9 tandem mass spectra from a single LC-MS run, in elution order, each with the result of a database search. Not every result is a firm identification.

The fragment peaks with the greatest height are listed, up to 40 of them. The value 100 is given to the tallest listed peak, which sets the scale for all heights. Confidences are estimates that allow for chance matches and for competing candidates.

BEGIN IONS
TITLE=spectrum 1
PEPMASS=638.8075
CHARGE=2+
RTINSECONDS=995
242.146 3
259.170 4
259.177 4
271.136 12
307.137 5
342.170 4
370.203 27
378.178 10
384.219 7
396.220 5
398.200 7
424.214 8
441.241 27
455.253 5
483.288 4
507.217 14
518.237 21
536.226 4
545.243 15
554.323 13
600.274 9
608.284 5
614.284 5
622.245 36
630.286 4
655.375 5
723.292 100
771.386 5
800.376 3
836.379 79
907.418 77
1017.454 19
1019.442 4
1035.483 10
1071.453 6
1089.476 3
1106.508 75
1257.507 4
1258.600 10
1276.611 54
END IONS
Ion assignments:
y2: 307.137
y3: 378.178
y4: 507.217
y5: 622.245
y6: 723.292
y7: 836.379
y8: 907.418
y9: 1035.483
y9^2: 518.237
y10: 1106.508
b3: 242.146
b4: 370.203
b5: 441.241
b6: 554.323
b7: 655.375
y9-18: 1017.454
y10-17: 1089.476
y10-17^2: 545.243
b5-17: 424.214
p-17^2: 630.286
p: 1276.611
AQA internal: 271.136
AQAI internal: 384.219
Shortlist: {"AVAQAITDEAC[Carbamidomethyl]K": 0.99}

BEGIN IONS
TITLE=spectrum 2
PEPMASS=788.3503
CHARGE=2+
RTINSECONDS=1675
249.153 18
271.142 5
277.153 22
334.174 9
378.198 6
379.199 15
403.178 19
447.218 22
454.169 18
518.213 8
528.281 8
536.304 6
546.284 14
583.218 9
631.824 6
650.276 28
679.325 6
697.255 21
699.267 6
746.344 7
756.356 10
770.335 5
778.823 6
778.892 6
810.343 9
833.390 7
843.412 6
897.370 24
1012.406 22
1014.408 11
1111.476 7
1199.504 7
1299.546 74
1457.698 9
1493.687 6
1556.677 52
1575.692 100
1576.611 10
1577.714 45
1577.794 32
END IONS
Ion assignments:
y3: 454.169
y4: 583.218
y5: 697.255
y6: 810.343
y7: 897.370
y8: 1012.406
y9: 1111.476
y11: 1299.546
y11^2: 650.276
b2: 277.153
b3: 378.198
b6: 679.325
y6-64: 746.344
b4-18: 447.218
b5-18: 546.284
p: 1575.692
TSVD internal: 403.178
Shortlist: {"YLTSVDSINEM[Oxidation]C[Carbamidomethyl]K": 0.99}

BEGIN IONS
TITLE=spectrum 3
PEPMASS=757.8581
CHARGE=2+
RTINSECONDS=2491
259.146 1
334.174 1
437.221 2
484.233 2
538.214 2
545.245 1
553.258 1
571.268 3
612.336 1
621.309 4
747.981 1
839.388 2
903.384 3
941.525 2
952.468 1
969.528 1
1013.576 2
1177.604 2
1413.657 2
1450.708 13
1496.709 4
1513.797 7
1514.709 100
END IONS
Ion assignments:
y4: 538.214
y7: 903.384
y10^2: 621.309
y12: 1413.657
b5: 484.233
b6: 612.336
y7-64: 839.388
p: 1514.709
Shortlist: {"TGDPIKFAFDM[Oxidation]EK": 0.90}

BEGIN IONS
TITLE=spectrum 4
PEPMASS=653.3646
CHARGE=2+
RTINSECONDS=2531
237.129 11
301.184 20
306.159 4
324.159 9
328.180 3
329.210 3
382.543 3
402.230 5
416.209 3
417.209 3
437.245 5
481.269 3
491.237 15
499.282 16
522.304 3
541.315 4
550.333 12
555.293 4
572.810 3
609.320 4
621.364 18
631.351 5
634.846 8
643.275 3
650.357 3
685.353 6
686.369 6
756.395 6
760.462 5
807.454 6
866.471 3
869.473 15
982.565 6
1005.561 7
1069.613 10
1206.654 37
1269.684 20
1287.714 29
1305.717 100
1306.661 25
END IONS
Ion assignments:
y3: 301.184
y4: 402.230
y5: 499.282
y6: 685.353
y7: 756.395
y8: 869.473
y9: 982.565
y11: 1206.654
b2: 237.129
b3: 324.159
b4: 437.245
b5: 550.333
b6: 621.364
b7: 807.454
y5-18: 481.269
b3-18: 306.159
p: 1305.717
Shortlist: {"VHSLIAWPTPGK": 0.99}

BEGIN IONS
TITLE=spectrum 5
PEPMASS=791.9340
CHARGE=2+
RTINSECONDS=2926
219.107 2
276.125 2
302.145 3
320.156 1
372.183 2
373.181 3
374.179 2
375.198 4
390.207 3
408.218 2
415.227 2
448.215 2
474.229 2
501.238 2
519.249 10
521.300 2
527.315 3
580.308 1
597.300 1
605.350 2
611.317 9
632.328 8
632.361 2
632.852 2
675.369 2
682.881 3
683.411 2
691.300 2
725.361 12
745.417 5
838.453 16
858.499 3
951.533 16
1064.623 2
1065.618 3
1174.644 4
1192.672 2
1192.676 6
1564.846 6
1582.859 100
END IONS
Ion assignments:
y3: 375.198
y5: 611.317
y6: 725.361
y7: 838.453
y8: 951.533
y9: 1064.623
y10: 1192.676
y11^2: 632.361
y12^2: 682.881
b2: 219.107
b3: 320.156
b5: 519.249
b6: 632.328
b7: 745.417
b8: 858.499
y10-18: 1174.644
b3-18: 302.145
b4-18: 373.181
b5-18: 501.238
p: 1582.859
FTAQ internal: 448.215
Shortlist: {"AFTAQIIINHVEAR": 0.99}

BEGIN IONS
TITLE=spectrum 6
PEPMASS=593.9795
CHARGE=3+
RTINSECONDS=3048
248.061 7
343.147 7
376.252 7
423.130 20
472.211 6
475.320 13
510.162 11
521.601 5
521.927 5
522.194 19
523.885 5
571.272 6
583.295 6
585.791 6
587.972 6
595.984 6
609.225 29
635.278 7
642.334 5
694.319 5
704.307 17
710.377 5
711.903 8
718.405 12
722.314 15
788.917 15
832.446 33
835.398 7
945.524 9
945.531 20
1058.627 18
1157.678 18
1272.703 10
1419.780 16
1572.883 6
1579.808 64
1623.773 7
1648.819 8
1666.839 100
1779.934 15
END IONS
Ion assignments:
y3: 376.252
y4: 475.320
y6: 718.405
y7: 832.446
y8: 945.531
y9: 1058.627
y10: 1157.678
y11: 1272.703
y12: 1419.780
y13: 1579.808
y14: 1666.839
b6: 722.314
b7: 835.398
y14-18: 1648.819
b6-18: 704.307
a6: 694.319
p-18^3: 587.972
C[Carbamidomethyl]FD internal: 423.130
SC[Carbamidomethyl]FD internal: 510.162
Shortlist: {"ISC[Carbamidomethyl]FDVILNNEVTKK": 0.99}

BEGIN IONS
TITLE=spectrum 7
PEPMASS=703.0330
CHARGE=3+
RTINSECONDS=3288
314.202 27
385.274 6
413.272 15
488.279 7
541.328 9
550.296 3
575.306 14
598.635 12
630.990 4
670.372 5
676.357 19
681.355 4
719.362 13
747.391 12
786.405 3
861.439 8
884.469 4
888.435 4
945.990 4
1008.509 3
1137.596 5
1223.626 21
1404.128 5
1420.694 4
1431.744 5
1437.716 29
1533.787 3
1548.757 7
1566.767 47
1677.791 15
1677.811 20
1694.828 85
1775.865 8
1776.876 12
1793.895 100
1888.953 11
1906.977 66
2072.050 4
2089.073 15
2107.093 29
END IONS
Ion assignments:
y4: 488.279
y5: 575.306
y6: 676.357
y7: 747.391
y8: 861.439
y9: 1008.509
y11: 1223.626
y13: 1437.716
y13^2: 719.362
y14: 1566.767
y15: 1694.828
y16: 1793.895
y16^3: 598.635
y17: 1906.977
b3: 314.202
b4: 413.272
b5: 541.328
b6: 670.372
b8: 884.469
b10^2: 550.296
b13: 1431.744
y13-17: 1420.694
y14-18: 1548.757
y15-17: 1677.811
y16-18: 1775.865
y16-17: 1776.876
y16-18^2: 888.435
y17-18: 1888.953
p: 2107.093
Shortlist: {"SLIVQEDVSKFNATSLEAR": 0.99}

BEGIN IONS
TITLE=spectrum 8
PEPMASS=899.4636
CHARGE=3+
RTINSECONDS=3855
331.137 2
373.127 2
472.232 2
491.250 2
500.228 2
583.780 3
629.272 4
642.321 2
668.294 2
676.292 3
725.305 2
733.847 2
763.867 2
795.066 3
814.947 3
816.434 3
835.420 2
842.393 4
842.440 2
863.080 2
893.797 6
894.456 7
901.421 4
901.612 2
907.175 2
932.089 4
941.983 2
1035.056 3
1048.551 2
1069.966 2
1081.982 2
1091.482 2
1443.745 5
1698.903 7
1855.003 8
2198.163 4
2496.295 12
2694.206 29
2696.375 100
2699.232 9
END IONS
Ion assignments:
y13: 1443.745
y16: 1698.903
y18: 1855.003
y24: 2496.295
b5: 500.228
b6: 629.272
b8: 842.393
b7-18: 725.305
a5: 472.232
p-17^3: 893.797
p: 2696.375
Shortlist: {"EALGEENVGVAALPTINIGGKDC[Carbamidomethyl]QLK": 0.60}

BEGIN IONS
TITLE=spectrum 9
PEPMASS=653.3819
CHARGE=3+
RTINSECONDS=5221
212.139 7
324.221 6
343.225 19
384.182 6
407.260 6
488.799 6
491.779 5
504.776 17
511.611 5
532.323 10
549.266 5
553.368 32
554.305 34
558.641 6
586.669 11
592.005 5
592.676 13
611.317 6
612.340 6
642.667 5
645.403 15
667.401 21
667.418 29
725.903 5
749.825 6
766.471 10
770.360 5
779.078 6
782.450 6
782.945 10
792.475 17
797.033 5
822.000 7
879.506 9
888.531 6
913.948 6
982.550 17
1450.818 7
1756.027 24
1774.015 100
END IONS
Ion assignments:
y5: 553.368
y6: 667.418
y7: 766.471
y9: 982.550
y9^2: 491.779
y13^2: 725.903
y14^2: 782.450
y16: 1774.015
b6: 645.403
b9^2: 488.799
PIPV internal: 407.260
PLIHA internal: 532.323
y14^2 M+1: 782.945
Shortlist: {"AIPLIHALFSEVNPIPVK": 0.99}

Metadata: The peptides result from digestion with trypsin.